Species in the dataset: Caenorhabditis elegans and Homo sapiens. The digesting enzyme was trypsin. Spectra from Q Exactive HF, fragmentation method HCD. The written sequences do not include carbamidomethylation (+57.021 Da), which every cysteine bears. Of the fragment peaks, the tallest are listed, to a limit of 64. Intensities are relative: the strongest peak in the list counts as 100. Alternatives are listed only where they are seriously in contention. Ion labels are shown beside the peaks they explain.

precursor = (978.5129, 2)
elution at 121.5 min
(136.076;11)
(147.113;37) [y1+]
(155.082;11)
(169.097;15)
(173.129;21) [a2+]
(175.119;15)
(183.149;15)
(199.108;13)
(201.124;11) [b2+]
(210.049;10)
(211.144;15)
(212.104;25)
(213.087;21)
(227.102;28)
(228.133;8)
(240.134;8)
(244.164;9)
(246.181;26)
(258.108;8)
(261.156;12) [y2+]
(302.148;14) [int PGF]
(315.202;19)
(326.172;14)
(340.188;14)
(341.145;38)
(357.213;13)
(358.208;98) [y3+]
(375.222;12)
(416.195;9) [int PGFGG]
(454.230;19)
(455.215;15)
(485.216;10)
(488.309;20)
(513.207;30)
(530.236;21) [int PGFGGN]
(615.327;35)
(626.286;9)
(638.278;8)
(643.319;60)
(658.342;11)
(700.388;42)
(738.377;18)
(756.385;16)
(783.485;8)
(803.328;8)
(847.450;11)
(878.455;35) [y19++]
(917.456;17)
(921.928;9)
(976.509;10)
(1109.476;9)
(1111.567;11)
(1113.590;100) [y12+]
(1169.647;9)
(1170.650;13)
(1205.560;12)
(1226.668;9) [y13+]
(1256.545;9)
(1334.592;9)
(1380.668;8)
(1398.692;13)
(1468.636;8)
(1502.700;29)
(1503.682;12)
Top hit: SIPGFGGNIPVGTGASSVPNK
Probability correct: 90%
Chemical formula: C86H138N24O28; Calculated monoisotopic mass: 1955.0112 Da; Precursor mass error: +0.0 ppm; Cleavages seen: 6 of 20; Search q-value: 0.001; From protein: Leucine-rich repeat-containing protein egg-6 (egg-6, P90920); Residues: 555-575; Organism: Caenorhabditis elegans; Residues whose order the peaks leave open: S1-I2, P3-N8, P10-V18